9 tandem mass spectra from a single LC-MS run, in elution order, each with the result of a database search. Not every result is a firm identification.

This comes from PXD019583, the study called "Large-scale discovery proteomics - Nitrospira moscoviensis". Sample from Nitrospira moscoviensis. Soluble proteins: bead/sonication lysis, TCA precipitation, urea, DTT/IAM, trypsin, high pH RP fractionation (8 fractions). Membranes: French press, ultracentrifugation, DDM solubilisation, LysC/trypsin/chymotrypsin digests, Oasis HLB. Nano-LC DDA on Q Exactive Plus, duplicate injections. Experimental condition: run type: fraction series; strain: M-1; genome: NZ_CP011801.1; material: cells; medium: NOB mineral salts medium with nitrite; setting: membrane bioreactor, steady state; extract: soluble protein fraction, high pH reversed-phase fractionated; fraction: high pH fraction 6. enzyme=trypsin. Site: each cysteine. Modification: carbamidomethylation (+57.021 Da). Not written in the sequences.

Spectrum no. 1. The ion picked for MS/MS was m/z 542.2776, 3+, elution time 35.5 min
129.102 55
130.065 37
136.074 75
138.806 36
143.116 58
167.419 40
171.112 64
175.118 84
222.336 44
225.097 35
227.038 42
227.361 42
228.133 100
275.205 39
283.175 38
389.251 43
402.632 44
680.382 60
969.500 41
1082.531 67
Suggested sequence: LGGMLANNSSGPHTLR
Est. probability: 90%
Elemental formula: C67H113N23O22S
Share of listed intensity explained: 46%
Backbone bonds with an ion: 6 of 15
Protein's organism: Nitrospira moscoviensis
Precursor neutral mass: 1623.811 Da
Peak assignments:
228.133: b(3)
175.118: y(1)
1082.531: y(10)
171.112: b(2)
680.382: y(6)
143.116: a(2)
389.251: y(3)

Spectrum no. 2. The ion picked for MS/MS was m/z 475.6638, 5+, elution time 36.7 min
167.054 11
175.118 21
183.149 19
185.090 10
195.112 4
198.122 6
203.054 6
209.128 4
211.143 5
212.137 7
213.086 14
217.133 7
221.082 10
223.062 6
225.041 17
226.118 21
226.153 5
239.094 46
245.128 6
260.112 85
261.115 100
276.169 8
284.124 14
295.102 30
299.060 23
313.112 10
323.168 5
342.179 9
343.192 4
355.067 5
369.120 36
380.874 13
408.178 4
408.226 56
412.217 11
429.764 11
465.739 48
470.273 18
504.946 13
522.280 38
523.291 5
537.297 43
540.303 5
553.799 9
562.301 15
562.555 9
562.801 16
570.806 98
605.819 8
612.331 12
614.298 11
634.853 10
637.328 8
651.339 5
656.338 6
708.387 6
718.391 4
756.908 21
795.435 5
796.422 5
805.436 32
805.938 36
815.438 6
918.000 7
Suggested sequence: KPDAKPQPPFKPIDALNRGER
Est. probability: 99%
Elemental formula: C106H172N32O30
Share of listed intensity explained: 60%
Backbone bonds with an ion: 12 of 20
Protein's organism: Nitrospira moscoviensis
Precursor neutral mass: 2373.283 Da
Peak assignments:
570.806: y(10)++
408.226: y(7)++
465.739: y(8)++
537.297: y(14)+++
522.280: y(9)++
805.938: y(14)++ isotope
805.436: y(14)++
756.908: y(13)++
226.118: internal PQ
175.118: y(1)
183.149: internal PI-CO
470.273: internal PPFK
562.801: y(10)-NH3++ isotope
562.301: y(10)-NH3++
213.086: internal PD
284.124: internal PDA
380.874: y(10)+++
504.946: y(13)+++
612.331: y(16)+++
412.217: b(4)
614.298: y(5)-NH3
185.090: internal PD-CO
634.853: y(11)++
342.179: internal PPF
553.799: b(10)++
637.328: internal PDAKPQ
276.169: internal FK
918.000: y(16)++
217.133: internal PF-CO
708.387: y(12)++
245.128: internal PF
198.122: internal PQ-CO
815.438: y(7)
226.153: b(2)
523.291: b(5)-NH3
323.168: b(3)-H2O
211.143: internal PI
209.128: b(2)-NH3
195.112: internal PP

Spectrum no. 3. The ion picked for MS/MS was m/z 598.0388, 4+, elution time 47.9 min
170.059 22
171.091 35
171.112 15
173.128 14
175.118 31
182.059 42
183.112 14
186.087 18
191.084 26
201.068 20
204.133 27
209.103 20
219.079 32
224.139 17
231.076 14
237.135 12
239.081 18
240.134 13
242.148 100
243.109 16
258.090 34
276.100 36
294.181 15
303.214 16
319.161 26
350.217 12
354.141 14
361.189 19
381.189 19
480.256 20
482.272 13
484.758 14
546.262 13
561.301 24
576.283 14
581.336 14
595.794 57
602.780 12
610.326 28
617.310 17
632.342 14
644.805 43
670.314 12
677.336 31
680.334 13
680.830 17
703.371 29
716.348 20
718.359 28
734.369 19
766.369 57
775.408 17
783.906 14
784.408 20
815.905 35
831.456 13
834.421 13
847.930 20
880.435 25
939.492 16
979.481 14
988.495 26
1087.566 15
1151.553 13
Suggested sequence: MSGLGGQGAVTAAHVM[Oxidation]AMAANKDGK
Est. probability: 85%
Also possible: MSGLGGQGAVTAAHVMAM[Oxidation]AANKDGK [15%]
Too few site-determining ions to place the modification firmly.
Elemental formula: C97H165N31O33S3
Share of listed intensity explained: 39%
Backbone bonds with an ion: 13 of 24
Protein's organism: Nitrospira moscoviensis
Precursor neutral mass: 2388.126 Da
Peak assignments (top candidate):
766.369: y(15)++
644.805: y(12)++
276.100: b(3)
815.905: y(16)++
258.090: b(3)-H2O
219.079: b(2)
703.371: y(7)
204.133: y(2)
191.084: a(2)
319.161: y(3)
561.301: y(5)
784.408: y(16)-CH4SO++ isotope
201.068: b(2)-H2O
734.369: y(15)-CH4SO++
381.189: internal TAAH
680.830: y(13)++ isotope
243.109: internal GGQ
632.342: y(6)
576.283: y(11)++
783.906: y(16)-CH4SO++
834.421: y(8)
680.334: y(13)++
1151.553: y(11)

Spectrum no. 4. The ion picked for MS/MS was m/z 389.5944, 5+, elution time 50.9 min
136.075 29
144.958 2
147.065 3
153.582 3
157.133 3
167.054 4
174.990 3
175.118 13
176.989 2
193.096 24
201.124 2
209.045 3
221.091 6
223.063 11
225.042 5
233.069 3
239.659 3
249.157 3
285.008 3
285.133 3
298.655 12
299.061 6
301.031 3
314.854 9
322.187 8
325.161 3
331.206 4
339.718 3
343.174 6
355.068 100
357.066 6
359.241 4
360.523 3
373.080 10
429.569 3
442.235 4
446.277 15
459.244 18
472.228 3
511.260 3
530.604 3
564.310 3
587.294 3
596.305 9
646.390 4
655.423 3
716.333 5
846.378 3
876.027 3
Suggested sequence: GYVEGRFPEEALHHFR
Est. probability: 90%
Elemental formula: C89H126N26O24
Share of listed intensity explained: 30%
Backbone bonds with an ion: 5 of 15
Protein's organism: Nitrospira moscoviensis
Precursor neutral mass: 1942.936 Da
Peak assignments:
136.075: immonium Y
193.096: a(2)
459.244: y(3)
175.118: y(1)
298.655: y(4)++
596.305: y(4)
322.187: y(2)
221.091: b(2)

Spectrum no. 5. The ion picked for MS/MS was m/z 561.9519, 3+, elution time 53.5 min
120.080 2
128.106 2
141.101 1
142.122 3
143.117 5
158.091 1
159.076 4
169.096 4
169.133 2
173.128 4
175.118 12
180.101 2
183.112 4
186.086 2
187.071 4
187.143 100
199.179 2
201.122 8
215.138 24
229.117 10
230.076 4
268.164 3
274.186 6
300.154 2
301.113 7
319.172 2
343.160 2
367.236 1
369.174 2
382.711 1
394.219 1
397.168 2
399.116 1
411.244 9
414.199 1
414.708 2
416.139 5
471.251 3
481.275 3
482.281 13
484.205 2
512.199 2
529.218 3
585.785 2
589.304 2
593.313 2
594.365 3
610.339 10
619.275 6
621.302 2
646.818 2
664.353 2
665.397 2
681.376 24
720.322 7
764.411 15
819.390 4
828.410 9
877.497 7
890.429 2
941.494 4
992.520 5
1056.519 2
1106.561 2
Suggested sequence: TLLDANDLM[Oxidation]AQAHVR
Est. probability: 99%
Elemental formula: C70H118N22O24S
Share of listed intensity explained: 78%
Backbone bonds with an ion: 12 of 14
Protein's organism: Nitrospira moscoviensis
Precursor neutral mass: 1682.834 Da
Peak assignments:
187.143: a(2)
215.138: b(2)
681.376: y(6)
764.411: y(7)-CH4SO
482.281: y(4)
175.118: y(1)
229.117: internal LD
610.339: y(5)
411.244: y(3)
828.410: y(7)
301.113: internal DAN
877.497: y(8)-CH4SO
274.186: y(2)
416.139: internal DAND
992.520: y(9)-CH4SO
159.076: internal DA-CO
230.076: internal ND
941.494: y(8)
187.071: internal DA
471.251: y(8)++
414.708: y(7)++
621.302: y(11)++
186.086: internal AN
1056.519: y(9)
300.154: internal LDA
343.160: internal NDL
664.353: y(6)-NH3
589.304: y(11)-CH4SO++
585.785: y(10)++
1106.561: y(10)-CH4SO
593.313: y(5)-NH3
158.091: y(1)-NH3
414.199: internal LDAN
394.219: y(3)-NH3
382.711: y(7)-CH4SO++
Looks chimeric with: VTPAVVNIAVTGGGEGSR/3 at m/z 561.97, with b(2) 201.122, y(3) 319.172, y(7) 619.275, y(8) 720.322, y(9) 819.390, y(10) 890.429

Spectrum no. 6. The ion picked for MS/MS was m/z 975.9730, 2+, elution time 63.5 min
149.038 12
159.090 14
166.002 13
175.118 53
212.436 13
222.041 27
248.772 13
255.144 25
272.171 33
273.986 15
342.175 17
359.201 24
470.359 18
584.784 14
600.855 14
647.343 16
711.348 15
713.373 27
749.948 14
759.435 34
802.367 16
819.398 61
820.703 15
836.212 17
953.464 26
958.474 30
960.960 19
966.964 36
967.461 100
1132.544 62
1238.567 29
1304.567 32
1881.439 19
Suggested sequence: RLTFEGDYNAAPAWSPR
Est. probability: 90%
Elemental formula: C88H127N25O26
Share of listed intensity explained: 62%
Backbone bonds with an ion: 6 of 16
Protein's organism: Nitrospira moscoviensis
Precursor neutral mass: 1949.931 Da
Peak assignments:
967.461: parent-NH3++
1132.544: y(10)
819.398: b(7)
175.118: y(1)
966.964: parent-H2O++
272.171: y(2)
1304.567: y(12)
1238.567: b(11)
713.373: y(6)
255.144: y(2)-NH3
359.201: y(3)
342.175: y(3)-NH3
647.343: b(5)
802.367: b(7)-NH3
159.090: immonium W

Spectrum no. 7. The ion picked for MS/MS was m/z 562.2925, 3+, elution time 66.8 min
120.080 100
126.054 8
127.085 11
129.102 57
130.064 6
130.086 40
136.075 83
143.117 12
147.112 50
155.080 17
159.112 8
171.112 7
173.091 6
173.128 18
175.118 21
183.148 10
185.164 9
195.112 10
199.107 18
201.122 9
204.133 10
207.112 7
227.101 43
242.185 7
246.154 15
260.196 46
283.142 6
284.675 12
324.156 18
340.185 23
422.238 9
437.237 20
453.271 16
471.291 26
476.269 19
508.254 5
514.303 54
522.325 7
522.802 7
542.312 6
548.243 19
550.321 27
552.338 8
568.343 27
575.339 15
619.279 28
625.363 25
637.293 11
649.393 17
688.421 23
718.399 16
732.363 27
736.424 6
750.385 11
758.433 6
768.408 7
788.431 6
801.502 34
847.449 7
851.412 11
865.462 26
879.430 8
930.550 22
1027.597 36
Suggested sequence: EALDHAIFYGPPGLGK
Est. probability: 99%
Elemental formula: C79H117N19O22
Share of listed intensity explained: 43%
Backbone bonds with an ion: 8 of 15
Protein's organism: Nitrospira moscoviensis
Precursor neutral mass: 1683.856 Da
Peak assignments:
120.080: immonium F
136.075: immonium Y
129.102: y(1)-H2O
147.112: y(1)
130.086: y(1)-NH3
619.279: b(6)-H2O
732.363: b(7)-H2O
568.343: y(6)
471.291: y(5)
625.363: y(7)
548.243: b(5)-H2O
284.675: y(6)++
637.293: b(6)
204.133: y(2)
422.238: internal PPGLG
879.430: b(8)-H2O
159.112: y(3)++
173.091: a(2)
788.431: y(8)

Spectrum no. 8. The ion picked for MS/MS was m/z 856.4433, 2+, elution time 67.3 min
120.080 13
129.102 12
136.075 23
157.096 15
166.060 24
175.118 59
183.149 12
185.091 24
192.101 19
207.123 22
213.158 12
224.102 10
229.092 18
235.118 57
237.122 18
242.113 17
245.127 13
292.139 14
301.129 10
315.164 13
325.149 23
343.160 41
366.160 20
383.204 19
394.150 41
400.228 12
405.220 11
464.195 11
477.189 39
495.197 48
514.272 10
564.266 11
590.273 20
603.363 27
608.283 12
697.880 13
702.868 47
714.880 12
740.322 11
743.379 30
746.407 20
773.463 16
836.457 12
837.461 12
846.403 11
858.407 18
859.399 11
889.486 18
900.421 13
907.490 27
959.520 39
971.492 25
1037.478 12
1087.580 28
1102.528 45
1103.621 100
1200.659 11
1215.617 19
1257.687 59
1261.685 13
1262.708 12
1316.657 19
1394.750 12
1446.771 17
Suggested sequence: GYPHGLQGEGIPFLAR
Est. probability: 99%
Elemental formula: C79H118N22O21
Share of listed intensity explained: 24%
Backbone bonds with an ion: 9 of 15
Protein's organism: Nitrospira moscoviensis
Precursor neutral mass: 1710.872 Da
Peak assignments:
1257.687: y(12)
175.118: y(1)
959.520: y(9)
1087.580: y(10)
603.363: y(5)
136.075: immonium Y
746.407: y(14)++
773.463: y(7)
292.139: internal PHG
697.880: y(13)++
120.080: immonium F
1394.750: y(13)
1200.659: y(11)
405.220: internal PHGL
Looks chimeric with: YTPSGTPVASFGLAVSR/2 at m/z 855.44, with y(8) 836.457, y(9) 907.490, y(11) 1103.621, y(13) 1261.685

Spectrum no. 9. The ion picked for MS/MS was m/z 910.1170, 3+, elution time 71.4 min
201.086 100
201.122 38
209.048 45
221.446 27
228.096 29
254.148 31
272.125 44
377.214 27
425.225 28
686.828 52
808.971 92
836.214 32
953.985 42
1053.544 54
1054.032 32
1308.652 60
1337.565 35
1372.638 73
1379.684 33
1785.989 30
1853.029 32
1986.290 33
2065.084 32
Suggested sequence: AEASSISLALENVAPPRPM[Oxidation]THDFMK
Est. probability: 55%
Also possible: AEASSISLALENVAPPRPMTHDFM[Oxidation]K [5%]
Too few site-determining ions to place the modification firmly.
Precursor neutral mass: 2727.329 Da
Peak assignments (top candidate):
201.086: b(2)
1372.638: y(11)
1308.652: y(11)-CH4SO
686.828: y(11)++
272.125: b(3)
1379.684: y(12)-CH4SO
425.225: y(3)